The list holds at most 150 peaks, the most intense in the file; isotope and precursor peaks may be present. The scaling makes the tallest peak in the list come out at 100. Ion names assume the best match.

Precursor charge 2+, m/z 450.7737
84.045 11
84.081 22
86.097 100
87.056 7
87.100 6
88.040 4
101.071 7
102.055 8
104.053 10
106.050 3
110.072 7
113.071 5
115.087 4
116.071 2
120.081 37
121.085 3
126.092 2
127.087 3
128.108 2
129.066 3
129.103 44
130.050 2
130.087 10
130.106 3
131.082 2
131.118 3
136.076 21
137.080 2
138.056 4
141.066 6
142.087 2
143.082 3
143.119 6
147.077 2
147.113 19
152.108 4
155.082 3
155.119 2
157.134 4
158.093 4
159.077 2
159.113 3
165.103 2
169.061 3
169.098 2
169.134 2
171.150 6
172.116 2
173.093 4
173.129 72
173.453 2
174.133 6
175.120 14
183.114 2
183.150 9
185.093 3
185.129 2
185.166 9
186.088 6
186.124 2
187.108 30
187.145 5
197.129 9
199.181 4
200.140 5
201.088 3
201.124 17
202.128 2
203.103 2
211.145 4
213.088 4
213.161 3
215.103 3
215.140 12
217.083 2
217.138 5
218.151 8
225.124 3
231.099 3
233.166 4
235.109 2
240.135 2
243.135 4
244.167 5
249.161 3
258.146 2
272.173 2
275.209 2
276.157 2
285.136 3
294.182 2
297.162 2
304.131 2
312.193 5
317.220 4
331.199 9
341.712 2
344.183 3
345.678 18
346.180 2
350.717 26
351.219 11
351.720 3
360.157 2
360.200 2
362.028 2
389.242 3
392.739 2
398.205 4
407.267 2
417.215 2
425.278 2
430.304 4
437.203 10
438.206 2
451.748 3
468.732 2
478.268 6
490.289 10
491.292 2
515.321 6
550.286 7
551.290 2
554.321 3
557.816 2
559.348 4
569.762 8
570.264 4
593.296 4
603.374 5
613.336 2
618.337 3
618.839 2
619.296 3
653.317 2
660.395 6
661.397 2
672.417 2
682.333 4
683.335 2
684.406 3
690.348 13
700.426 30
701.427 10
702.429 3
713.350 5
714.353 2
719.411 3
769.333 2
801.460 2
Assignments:
- 147.113: y1+
- 276.157: y2+
- 389.242: y3+
- 490.289: y4+
- 603.374: y5+
- 700.426: y6+
- 350.717: y6++
- 201.124: b2+
- 129.103: y1-H2O+
- 130.087: y1-NH3+
- 258.146: y2-H2O+
- 341.712: y6-H2O++
- 183.114: b2-H2O+
- 173.129: a2+
- 294.182: PLT-H2O internal
- 312.193: PLT internal
- 344.183: TLE internal
- 425.278: PLTL internal
- 554.321: PLTLE internal
- 84.045: immonium E-H2O
- 84.081: immonium K-NH3
- 86.097: immonium L/I
- 102.055: immonium E
- 87.100: immonium L/I 13C
- 130.106: y1-H2O+ 13C
- 174.133: a2+ 13C
- 202.128: b2+ 13C
- 351.219: y6++ 13C
- 351.720: y6++ 13C2
- 491.292: y4+ 13C
- 701.427: y6+ 13C
- 702.429: y6+ 13C2
Call: TVPLTLEK [firm]
Modifications: none
Calculated monoisotopic mass: 899.5328 Da
Intensity explained: 45%
Backbone bonds with an ion: 6 of 7
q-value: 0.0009
Measured neutral mass: 899.533 Da
Stretches of unproven order: T1-V2

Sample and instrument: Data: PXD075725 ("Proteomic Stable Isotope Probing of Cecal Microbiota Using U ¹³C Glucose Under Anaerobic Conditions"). Sample details: organism: mouse cecal microbiota; treatment: 100% U-13C glucose labelling; medium: deoxygenated M9 medium with 0.3 g/L sodium thioglycolate; setting: anaerobic incubation. Peptides were generated by digestion with trypsin. The fragmentation method was HCD, and the measurements were made on Orbitrap Fusion Lumos.